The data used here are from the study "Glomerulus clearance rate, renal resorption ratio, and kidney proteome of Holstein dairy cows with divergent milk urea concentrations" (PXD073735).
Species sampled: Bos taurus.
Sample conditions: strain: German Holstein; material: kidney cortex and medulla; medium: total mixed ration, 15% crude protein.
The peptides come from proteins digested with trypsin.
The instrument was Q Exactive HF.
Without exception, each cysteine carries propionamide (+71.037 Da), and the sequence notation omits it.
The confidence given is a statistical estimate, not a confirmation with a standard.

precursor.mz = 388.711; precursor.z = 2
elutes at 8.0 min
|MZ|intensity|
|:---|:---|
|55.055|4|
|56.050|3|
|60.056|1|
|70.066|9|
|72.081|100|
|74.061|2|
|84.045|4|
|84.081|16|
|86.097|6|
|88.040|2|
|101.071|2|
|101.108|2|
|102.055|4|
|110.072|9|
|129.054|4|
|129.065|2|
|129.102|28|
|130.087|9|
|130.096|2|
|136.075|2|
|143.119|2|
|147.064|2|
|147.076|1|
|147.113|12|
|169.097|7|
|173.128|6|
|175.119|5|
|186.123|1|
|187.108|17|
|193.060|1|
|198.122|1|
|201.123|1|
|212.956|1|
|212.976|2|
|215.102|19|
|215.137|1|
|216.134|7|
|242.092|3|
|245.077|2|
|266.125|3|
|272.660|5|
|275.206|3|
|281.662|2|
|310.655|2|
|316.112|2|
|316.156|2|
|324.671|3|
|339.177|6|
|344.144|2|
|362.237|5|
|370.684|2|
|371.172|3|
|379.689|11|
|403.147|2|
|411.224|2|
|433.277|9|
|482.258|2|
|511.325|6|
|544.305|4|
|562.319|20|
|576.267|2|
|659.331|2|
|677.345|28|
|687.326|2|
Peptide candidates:
1. VDEASKK | 99%
Mods: none
Matched intensity: 72%
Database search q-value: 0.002
Precursor neutral mass: 775.407 Da
Stretches of unproven order: none
Annotation: V immonium = 72.081; E-H2O immonium = 84.045; K-NH3 immonium = 84.081; D immonium = 88.040; K immonium = 101.108; E immonium = 102.055; y1-H2O = 129.102; y1-NH3 = 130.087; y1 = 147.113; a2 = 187.108; int SK-H2O = 198.122; b2 = 215.102; int SK = 216.134; int DE = 245.077; y5-H2O 2+ = 272.660; y2 = 275.206; y5 2+ = 281.662; int DEA = 316.112; y6 2+ = 339.177; b3 = 344.144; y3 = 362.237; int DEAS = 403.147; y4 = 433.277; y5-H2O = 544.305; y5 = 562.319; y6-H2O = 659.331; y6 = 677.345